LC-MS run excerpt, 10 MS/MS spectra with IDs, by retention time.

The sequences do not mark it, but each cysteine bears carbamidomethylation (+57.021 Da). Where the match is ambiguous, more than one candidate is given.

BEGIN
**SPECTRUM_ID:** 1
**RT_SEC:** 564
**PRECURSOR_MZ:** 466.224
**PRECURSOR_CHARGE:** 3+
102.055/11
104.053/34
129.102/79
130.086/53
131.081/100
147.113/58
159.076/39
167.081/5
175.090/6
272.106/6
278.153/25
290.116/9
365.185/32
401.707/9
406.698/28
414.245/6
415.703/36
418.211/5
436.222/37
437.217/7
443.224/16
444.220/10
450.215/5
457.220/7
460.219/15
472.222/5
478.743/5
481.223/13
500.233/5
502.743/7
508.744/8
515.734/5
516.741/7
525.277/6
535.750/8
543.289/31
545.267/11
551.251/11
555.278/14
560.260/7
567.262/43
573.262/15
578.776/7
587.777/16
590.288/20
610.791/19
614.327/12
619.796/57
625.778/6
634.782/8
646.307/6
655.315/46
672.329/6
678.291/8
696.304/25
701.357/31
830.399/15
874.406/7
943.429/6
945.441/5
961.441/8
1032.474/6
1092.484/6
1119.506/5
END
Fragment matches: y1 at 147.113; y2 at 278.153; y3 at 365.185; y4 at 436.222; y5 at 567.262; y6 at 696.304; y9^2 at 555.278; y10^2 at 619.796; y11^2 at 655.315; b2 at 159.076; b4 at 444.220; b5 at 573.262; b6 at 701.357; b7 at 830.399; b7^2 at 415.703; b8 at 961.441; b8^2 at 481.223; b9 at 1032.474; b9^2 at 516.741; b10 at 1119.506; b10^2 at 560.260; b11^2 at 625.778; y1-H2O at 129.102; y1-NH3 at 130.086; y4-H2O at 418.211; y6-H2O at 678.291; y10-H2O^2 at 610.791; y11-H2O^2 at 646.307; b7-H2O^2 at 406.698; b8-H2O at 943.429; b8-H2O^2 at 472.222; b10-H2O^2 at 551.251; a2 at 131.081; a5 at 545.267; prec-H2O^3 at 460.219; internal-MAS-H2O at 272.106; internal-MAS at 290.116; internal-REK at 414.245; internal-EREK at 543.289; immonium E at 102.055; immonium M at 104.053
Best candidate: SAEREKEMASMK
Confidence in the match: 99%
Theoretical neutral mass: 1395.6486 Da | Intensity explained: 84% | Species: Homo sapiens

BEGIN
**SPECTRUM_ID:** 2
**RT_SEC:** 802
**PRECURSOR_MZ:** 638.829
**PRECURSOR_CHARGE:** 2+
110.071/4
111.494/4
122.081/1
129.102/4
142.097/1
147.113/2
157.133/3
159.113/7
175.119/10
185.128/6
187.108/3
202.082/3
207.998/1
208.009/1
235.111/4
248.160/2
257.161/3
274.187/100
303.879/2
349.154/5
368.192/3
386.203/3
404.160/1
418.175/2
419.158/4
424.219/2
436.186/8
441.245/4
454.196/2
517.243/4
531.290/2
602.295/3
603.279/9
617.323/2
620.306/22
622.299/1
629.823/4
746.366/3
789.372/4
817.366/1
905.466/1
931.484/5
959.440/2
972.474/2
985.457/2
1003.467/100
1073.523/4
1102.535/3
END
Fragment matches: y1 at 175.119; y2 at 274.187; y5 at 617.323; y6 at 746.366; b2 at 187.108; b5 at 531.290; b7 at 789.372; b9 at 1003.467; b10 at 1102.535; y2-NH3 at 257.161; y8-NH3 at 972.474; y9-NH3 at 1073.523; b9-H2O at 985.457; a2 at 159.113; prec-H2O^2 at 629.823
Best candidate: SVTSREEVDVR
Confidence in the match: 99%
Theoretical neutral mass: 1275.6419 Da | Intensity explained: 67% | Species: Homo sapiens

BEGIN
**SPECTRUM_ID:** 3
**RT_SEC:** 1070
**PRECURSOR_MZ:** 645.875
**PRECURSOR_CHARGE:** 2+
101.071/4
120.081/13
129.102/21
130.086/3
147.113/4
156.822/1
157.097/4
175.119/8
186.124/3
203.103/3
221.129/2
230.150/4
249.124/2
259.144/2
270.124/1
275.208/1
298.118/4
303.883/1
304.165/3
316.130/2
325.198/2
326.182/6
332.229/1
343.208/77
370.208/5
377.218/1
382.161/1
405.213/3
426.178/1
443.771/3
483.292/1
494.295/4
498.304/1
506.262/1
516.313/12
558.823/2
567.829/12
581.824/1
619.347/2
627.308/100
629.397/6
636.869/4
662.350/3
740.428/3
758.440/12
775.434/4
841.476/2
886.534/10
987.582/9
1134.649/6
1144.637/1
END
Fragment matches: y1 at 147.113; y2 at 275.208; y3 at 332.229; y5 at 516.313; y6 at 629.397; y7 at 758.440; y8 at 886.534; y8^2 at 443.771; y9 at 987.582; y9^2 at 494.295; y10 at 1134.649; y10^2 at 567.829; b2 at 157.097; b3 at 304.165; b4 at 405.213; b6 at 662.350; b7 at 775.434; b11 at 1144.637; y1-NH3 at 130.086; y5-H2O at 498.304; y7-H2O at 740.428; y10-H2O^2 at 558.823; a2 at 129.102; a4 at 377.218; prec-H2O^2 at 636.869; internal-PSGK at 370.208; internal-FTKE at 506.262; immonium F at 120.081
Best candidate: GVFTKELPSGKK
Confidence in the match: 99%
Theoretical neutral mass: 1289.7343 Da | Intensity explained: 40% | Species: Homo sapiens

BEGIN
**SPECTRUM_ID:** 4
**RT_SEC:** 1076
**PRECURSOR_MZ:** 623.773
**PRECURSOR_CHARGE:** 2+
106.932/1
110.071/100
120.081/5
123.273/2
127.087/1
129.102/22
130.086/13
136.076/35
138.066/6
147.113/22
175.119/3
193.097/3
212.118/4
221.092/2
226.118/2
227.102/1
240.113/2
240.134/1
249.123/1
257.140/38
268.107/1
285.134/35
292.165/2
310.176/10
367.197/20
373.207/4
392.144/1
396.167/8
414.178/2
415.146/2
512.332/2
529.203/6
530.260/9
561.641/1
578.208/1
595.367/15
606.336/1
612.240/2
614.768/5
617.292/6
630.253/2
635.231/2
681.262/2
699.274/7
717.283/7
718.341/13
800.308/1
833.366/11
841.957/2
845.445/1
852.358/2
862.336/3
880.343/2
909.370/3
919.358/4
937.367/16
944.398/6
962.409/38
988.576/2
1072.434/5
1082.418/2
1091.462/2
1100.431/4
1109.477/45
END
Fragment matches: y1 at 147.113; y2 at 310.176; y3 at 367.197; y4 at 530.260; y5 at 617.292; y6 at 718.341; y7 at 833.366; y8 at 962.409; y9 at 1109.477; b2 at 285.134; b3 at 414.178; b4 at 529.203; b5 at 630.253; b6 at 717.283; b7 at 880.343; b8 at 937.367; b9 at 1100.431; y1-H2O at 129.102; y1-NH3 at 130.086; y2-H2O at 292.165; y8-H2O at 944.398; y9-H2O at 1091.462; b3-H2O at 396.167; b5-H2O at 612.240; b6-H2O at 699.274; b7-H2O at 862.336; b8-H2O at 919.358; b9-H2O at 1082.418; a2 at 257.140; a8 at 909.370; a9 at 1072.434; prec-H2O^2 at 614.768; internal-YG-CO at 193.097; internal-YG at 221.092; internal-FED at 392.144; immonium H at 110.071; immonium F at 120.081; immonium Y at 136.076
Best candidate: HFEDTSYGYK
Confidence in the match: 99%
Theoretical neutral mass: 1245.5302 Da | Intensity explained: 89% | Species: Homo sapiens

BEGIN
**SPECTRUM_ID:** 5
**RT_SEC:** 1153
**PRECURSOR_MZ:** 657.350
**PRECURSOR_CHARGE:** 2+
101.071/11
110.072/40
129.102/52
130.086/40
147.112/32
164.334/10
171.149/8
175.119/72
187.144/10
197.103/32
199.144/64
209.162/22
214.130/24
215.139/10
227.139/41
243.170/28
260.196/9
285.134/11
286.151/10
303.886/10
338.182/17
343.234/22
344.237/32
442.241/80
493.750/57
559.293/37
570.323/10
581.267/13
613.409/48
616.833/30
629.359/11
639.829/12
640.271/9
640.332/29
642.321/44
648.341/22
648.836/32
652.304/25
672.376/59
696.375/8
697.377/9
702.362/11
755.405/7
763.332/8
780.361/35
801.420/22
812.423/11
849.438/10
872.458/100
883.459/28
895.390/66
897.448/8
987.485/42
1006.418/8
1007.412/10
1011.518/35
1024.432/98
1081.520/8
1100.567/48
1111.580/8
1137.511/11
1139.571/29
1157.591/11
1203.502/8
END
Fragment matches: y1 at 175.119; y5 at 559.293; y6 at 672.376; y7 at 801.420; y8 at 872.458; y9 at 987.485; y10 at 1100.567; b2 at 214.130; b4 at 442.241; b6 at 642.321; b7 at 755.405; b8 at 812.423; b9 at 883.459; b10 at 1011.518; b11 at 1139.571; y2-NH3 at 286.151; b2-NH3 at 197.103; a11 at 1111.580; prec-H2O^2 at 648.341; prec-NH3^2 at 648.836; immonium Q at 101.071
Best candidate: GRLDAELGAQQR
Confidence in the match: 99%
Theoretical neutral mass: 1312.6848 Da | Intensity explained: 43% | Species: Homo sapiens

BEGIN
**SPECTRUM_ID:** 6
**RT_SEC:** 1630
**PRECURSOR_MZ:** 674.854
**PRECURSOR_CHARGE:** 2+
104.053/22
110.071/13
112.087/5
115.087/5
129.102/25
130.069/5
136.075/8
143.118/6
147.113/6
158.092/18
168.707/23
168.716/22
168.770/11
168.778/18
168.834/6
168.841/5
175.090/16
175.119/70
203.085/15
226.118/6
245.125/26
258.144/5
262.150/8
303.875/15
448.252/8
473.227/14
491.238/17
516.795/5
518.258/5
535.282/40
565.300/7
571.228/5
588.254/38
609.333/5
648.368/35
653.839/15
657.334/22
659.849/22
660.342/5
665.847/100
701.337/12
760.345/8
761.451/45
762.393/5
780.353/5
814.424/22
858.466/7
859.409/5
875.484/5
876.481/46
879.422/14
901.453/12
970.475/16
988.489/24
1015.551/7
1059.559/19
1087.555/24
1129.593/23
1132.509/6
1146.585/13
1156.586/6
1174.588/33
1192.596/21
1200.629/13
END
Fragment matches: y1 at 175.119; y2 at 262.150; y4 at 448.252; y5 at 535.282; y6 at 648.368; y7 at 761.451; y8 at 876.481; y9^2 at 516.795; y11^2 at 609.333; b2 at 203.085; b4 at 473.227; b5 at 588.254; b6 at 701.337; b7 at 814.424; b8 at 901.453; b9 at 988.489; b10 at 1087.555; b11 at 1174.588; y1-NH3 at 158.092; y2-NH3 at 245.125; y5-NH3 at 518.258; y8-H2O at 858.466; y9-NH3 at 1015.551; y10-NH3 at 1129.593; y10-NH3^2 at 565.300; y11-NH3 at 1200.629; b5-NH3 at 571.228; b9-H2O at 970.475; b11-H2O at 1156.586; a2 at 175.090; a10 at 1059.559; a11 at 1146.585; prec-H2O^2 at 665.847; immonium M at 104.053; immonium R-NH3 at 112.087
Best candidate: MANRDLLSSVSR
Confidence in the match: 99%
Theoretical neutral mass: 1347.6929 Da | Intensity explained: 70% | Species: Homo sapiens

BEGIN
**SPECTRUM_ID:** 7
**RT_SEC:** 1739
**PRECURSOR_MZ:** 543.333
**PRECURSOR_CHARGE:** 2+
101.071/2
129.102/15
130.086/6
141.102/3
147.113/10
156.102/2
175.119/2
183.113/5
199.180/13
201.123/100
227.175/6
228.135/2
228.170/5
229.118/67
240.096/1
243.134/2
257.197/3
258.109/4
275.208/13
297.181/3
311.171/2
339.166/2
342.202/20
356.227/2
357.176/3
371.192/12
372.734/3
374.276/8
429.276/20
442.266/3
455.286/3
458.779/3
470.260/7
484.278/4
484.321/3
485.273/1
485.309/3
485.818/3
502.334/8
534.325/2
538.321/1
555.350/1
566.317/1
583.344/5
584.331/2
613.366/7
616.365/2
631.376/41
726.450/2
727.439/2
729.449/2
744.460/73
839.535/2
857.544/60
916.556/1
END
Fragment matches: y1 at 147.113; y2 at 275.208; y3 at 374.276; y4 at 502.334; y5 at 631.376; y6 at 744.460; y6^2 at 372.734; y7 at 857.544; y7^2 at 429.276; y8^2 at 485.818; b2 at 229.118; b3 at 342.202; b4 at 455.286; b5 at 584.331; y1-H2O at 129.102; y1-NH3 at 130.086; y2-H2O at 257.197; y4-H2O at 484.321; y4-NH3 at 485.309; y5-H2O at 613.366; y6-H2O at 726.450; y6-NH3 at 727.439; y7-H2O at 839.535; b5-H2O at 566.317; a2 at 201.123; prec-H2O^2 at 534.325; internal-LL-CO at 199.180; internal-LL at 227.175; internal-QV at 228.135; internal-VK at 228.170; internal-EQ-H2O at 240.096; internal-LE at 243.134; internal-EQ at 258.109; internal-EQV-H2O at 339.166; internal-QVK at 356.227; internal-EQV at 357.176; internal-LEQ at 371.192; internal-LEQV at 470.260; internal-LLEQ at 484.278; internal-EQVK at 485.273; immonium Q at 101.071
Best candidate: DLLLEQVKK
Confidence in the match: 99%
Theoretical neutral mass: 1084.6492 Da | Intensity explained: 94% | Species: Homo sapiens

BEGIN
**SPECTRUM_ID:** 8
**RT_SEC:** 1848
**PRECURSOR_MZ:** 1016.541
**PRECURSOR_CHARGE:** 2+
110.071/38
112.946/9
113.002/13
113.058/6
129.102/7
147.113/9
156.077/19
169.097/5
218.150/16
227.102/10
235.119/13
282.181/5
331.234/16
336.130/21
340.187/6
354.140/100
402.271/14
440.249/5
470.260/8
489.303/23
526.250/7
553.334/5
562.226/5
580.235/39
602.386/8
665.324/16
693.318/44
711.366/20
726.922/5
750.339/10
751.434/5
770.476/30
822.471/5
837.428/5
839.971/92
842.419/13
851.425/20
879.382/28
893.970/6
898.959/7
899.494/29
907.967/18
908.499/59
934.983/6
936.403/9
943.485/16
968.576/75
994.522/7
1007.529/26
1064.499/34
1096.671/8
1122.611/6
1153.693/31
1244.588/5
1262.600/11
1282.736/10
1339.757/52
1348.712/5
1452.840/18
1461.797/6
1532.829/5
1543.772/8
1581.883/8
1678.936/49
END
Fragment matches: y1 at 147.113; y2 at 218.150; y3 at 331.234; y4 at 402.271; y5 at 489.303; y6 at 602.386; y8 at 770.476; y10 at 968.576; y11 at 1096.671; y12 at 1153.693; y13 at 1282.736; y14 at 1339.757; y15 at 1452.840; y15^2 at 726.922; y16 at 1581.883; y17 at 1678.936; y17^2 at 839.971; y18^2 at 908.499; b3 at 354.140; b5 at 580.235; b6 at 693.318; b7 at 750.339; b8 at 879.382; b9 at 936.403; b10 at 1064.499; b12 at 1262.600; b15 at 1543.772; b17^2 at 851.425; b18^2 at 907.967; b19^2 at 943.485; y1-H2O at 129.102; y18-H2O^2 at 899.494; b3-H2O at 336.130; b5-H2O at 562.226; b12-H2O at 1244.588; b17-H2O^2 at 842.419; b18-H2O^2 at 898.959; a6 at 665.324; prec-H2O^2 at 1007.529; internal-PA at 169.097; internal-PE at 227.102; internal-HP at 235.119; internal-PAL at 282.181; internal-PEI at 340.187; internal-PALSA at 440.249; internal-PEIGE at 526.250; internal-PALSAL at 553.334; immonium H at 110.071
Best candidate: TDHPEIGEGKPTPALSALAK
Confidence in the match: 99%
Theoretical neutral mass: 2031.0637 Da | Intensity explained: 89% | Species: Homo sapiens

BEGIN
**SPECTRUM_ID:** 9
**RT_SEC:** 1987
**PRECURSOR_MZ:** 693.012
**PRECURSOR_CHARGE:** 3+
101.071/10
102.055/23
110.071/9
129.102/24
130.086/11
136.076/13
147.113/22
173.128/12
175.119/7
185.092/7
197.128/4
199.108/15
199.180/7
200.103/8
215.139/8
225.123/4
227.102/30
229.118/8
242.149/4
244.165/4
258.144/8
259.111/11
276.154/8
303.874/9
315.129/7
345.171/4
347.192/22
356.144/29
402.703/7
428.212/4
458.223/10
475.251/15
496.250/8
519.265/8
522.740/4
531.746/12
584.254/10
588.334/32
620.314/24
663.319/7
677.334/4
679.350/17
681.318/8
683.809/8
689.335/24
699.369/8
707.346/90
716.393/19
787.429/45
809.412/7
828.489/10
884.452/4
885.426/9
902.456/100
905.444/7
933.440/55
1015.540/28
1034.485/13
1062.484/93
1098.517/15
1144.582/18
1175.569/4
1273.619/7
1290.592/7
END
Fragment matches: y1 at 147.113; y2 at 276.154; y3 at 347.192; y4 at 475.251; y5 at 588.334; y6 at 716.393; y7 at 787.429; y8 at 902.456; y9 at 1015.540; y10 at 1144.582; y11 at 1273.619; b4 at 519.265; b5 at 620.314; b6 at 707.346; b7^2 at 402.703; b8 at 933.440; b9 at 1062.484; b9^2 at 531.746; b10 at 1175.569; b11 at 1290.592; b12^2 at 681.318; y1-H2O at 129.102; y1-NH3 at 130.086; y2-H2O at 258.144; y4-NH3 at 458.223; y6-NH3 at 699.369; y8-H2O at 884.452; y8-NH3 at 885.426; y12-NH3^2 at 677.334; b6-H2O at 689.335; b6-H2O^2 at 345.171; b9-H2O^2 at 522.740; a6 at 679.350; a8 at 905.444; a9 at 1034.485; internal-SP at 185.092; internal-PE-CO at 199.108; internal-AQ at 200.103; internal-PE at 227.102; internal-ID at 229.118; internal-QL at 242.149; internal-DAQ at 315.129; internal-PEE at 356.144; internal-IDAQ at 428.212; internal-PEEID at 584.254; immonium Q at 101.071; immonium E at 102.055; immonium Y at 136.076
Best candidate: ARQYTSPEEIDAQLQAEK
Confidence in the match: 99%
Theoretical neutral mass: 2076.0124 Da | Intensity explained: 88% | Species: Homo sapiens

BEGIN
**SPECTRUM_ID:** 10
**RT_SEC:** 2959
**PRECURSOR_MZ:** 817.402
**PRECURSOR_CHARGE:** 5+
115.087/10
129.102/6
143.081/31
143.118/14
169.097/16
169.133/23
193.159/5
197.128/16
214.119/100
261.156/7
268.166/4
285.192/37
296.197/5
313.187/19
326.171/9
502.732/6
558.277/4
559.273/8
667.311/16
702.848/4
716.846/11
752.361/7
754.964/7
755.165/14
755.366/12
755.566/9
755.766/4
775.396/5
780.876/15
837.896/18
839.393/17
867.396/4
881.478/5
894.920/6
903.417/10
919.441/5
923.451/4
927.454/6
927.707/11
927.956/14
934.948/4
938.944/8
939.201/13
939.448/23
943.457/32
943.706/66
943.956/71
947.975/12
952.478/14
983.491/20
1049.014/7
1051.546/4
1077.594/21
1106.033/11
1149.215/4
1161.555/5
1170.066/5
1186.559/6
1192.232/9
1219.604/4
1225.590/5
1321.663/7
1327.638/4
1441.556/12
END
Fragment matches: y2 at 261.156; y6 at 752.361; y7 at 839.393; y8 at 952.478; y9 at 1051.546; y16^2 at 947.975; y17^2 at 983.491; y18^2 at 1049.014; y19^2 at 1106.033; y20^2 at 1170.066; y21^2 at 1219.604; y23^2 at 1327.638; y29^3 at 1149.215; y30^3 at 1192.232; b2 at 143.081; b3 at 214.119; b4 at 313.187; y1-H2O at 129.102; y7-CH4SO at 775.396; b17-H2O^2 at 927.956; a2 at 115.087; a4 at 285.192; internal-AVP at 268.166; internal-VPV at 296.197; internal-PVE at 326.171
Best candidate: AAAVPVEFQEHHLSEVQNMASEEKLEQVLSSM[+15.9949]KENK
Confidence in the match: 90%
Theoretical neutral mass: 4081.9725 Da | Intensity explained: 41% | Species: Homo sapiens
Looks chimeric with: LTVEDPVTVEYITR, 2+, precursor 817.94. Ions: b5 at 558.277; y7 at 881.478; y9 at 1077.594; y11 at 1321.663

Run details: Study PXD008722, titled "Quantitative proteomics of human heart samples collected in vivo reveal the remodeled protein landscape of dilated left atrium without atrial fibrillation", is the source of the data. Organism(s): Homo sapiens. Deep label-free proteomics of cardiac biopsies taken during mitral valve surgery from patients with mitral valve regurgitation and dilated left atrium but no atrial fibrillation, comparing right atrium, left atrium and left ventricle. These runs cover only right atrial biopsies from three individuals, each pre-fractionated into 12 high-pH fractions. Cleaved with trypsin. Run on Q Exactive, fragmented with HCD.